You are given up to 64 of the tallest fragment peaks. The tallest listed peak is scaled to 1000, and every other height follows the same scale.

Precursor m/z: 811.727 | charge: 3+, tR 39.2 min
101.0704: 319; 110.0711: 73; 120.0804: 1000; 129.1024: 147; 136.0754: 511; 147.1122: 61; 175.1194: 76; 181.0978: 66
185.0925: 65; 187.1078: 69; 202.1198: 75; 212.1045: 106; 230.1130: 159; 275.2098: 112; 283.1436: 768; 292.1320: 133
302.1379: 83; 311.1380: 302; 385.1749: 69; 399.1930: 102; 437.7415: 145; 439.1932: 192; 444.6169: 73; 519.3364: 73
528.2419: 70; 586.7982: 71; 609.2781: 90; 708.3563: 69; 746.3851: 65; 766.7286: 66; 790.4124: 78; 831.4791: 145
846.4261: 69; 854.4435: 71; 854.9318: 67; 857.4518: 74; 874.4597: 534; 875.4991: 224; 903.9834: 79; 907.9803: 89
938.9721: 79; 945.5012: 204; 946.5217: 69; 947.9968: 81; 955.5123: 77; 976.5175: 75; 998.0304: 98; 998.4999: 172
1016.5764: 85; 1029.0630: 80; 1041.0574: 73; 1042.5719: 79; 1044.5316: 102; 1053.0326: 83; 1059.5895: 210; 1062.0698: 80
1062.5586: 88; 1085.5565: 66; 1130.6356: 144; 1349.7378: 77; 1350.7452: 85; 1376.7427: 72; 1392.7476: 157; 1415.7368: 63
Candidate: FYQTSVESVDFANAPEESR(cit)KK
Reliability: 0.40
Not ruled out: FYQTSVESVDFANAPEESRKK at M+1, probability 0.35; FYQTSVESVDFAN(deam)APEESRKK, probability 0.10
Protein match: Serpin B3 (SERPINB3, P29508) | Residues: 126-146 | Taxon: Homo sapiens | Observed mass: 2432.159 Da
Peak assignments (top candidate): imm. Q 101.0704 | imm. F 120.0804 | y1-H2O 129.1024 | imm. Y 136.0754 | y1 147.1122 | internal-SV 187.1078 | internal-QT-CO 202.1198 | internal-QT-H2O 212.1045 | internal-QT 230.1130 | y2 275.2098 | a2 283.1436 | b2 311.1380 | y7++ 437.7415 | b3 439.1932 | b5-H2O 609.2781 | y13++ 746.3851 | y7-NH3 857.4518 | y7 874.4597 | y8 945.5012

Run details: Sample: Homo sapiens. Enzyme used for proteolysis: trypsin. Fragmentation = HCD.